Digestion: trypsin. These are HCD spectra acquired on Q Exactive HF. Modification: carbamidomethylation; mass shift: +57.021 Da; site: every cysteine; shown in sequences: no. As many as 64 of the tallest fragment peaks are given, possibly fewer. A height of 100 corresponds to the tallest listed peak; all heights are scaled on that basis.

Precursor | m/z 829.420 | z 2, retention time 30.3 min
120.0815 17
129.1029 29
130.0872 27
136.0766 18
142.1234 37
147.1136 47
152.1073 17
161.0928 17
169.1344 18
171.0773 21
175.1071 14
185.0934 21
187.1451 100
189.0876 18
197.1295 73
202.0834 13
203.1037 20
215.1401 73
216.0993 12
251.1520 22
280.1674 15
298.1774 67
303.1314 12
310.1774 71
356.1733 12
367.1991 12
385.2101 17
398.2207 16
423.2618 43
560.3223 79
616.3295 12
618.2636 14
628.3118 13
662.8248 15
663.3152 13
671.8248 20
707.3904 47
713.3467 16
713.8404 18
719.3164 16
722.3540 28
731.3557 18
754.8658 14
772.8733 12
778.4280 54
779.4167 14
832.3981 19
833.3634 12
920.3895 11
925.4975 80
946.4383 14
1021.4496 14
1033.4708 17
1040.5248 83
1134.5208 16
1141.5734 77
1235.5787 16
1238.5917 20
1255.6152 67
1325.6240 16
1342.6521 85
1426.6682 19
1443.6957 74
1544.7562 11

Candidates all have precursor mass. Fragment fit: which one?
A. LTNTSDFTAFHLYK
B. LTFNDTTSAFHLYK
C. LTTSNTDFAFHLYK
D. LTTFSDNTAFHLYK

The answer is C, LTTSNTDFAFHLYK. Matched b and y ions per candidate: 13 for A, 12 for B, 19 for C and 14 for D.

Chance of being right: 99%
Ion assignments: 120.0815 is immonium F; 129.1029 is y(1)-18; 130.0872 is y(1)-17; 136.0766 is immonium Y; 147.1136 is y(1); 161.0928 is TS-28 internal; 171.0773 is TS-18 internal; 175.1071 is TT-28 internal; 185.0934 is TT-18 internal; 187.1451 is a(2); 189.0876 is TS internal; 197.1295 is b(2)-18; 202.0834 is SN internal; 203.1037 is TT internal; 215.1401 is b(2); 216.0993 is NT internal; 251.1520 is HL internal; 298.1774 is b(3)-18; 303.1314 is TSN internal; 310.1774 is y(2); 356.1733 is AFH internal; 385.2101 is b(4)-18; 398.2207 is FHL internal; 423.2618 is y(3); 560.3223 is y(4); 628.3118 is y(10)(2+); 662.8248 is y(11)-18(2+); 663.3152 is y(11)-17(2+); 671.8248 is y(11)(2+); 707.3904 is y(5); 713.3467 is y(12)-18(2+); 713.8404 is y(12)-17(2+); 722.3540 is y(12)(2+); 772.8733 is y(13)(2+); 778.4280 is y(6); 925.4975 is y(7); 1040.5248 is y(8); 1141.5734 is y(9); 1235.5787 is b(11); 1238.5917 is y(10)-17; 1255.6152 is y(10); 1325.6240 is y(11)-17; 1342.6521 is y(11); 1426.6682 is y(12)-17; 1443.6957 is y(12); 1544.7562 is y(13)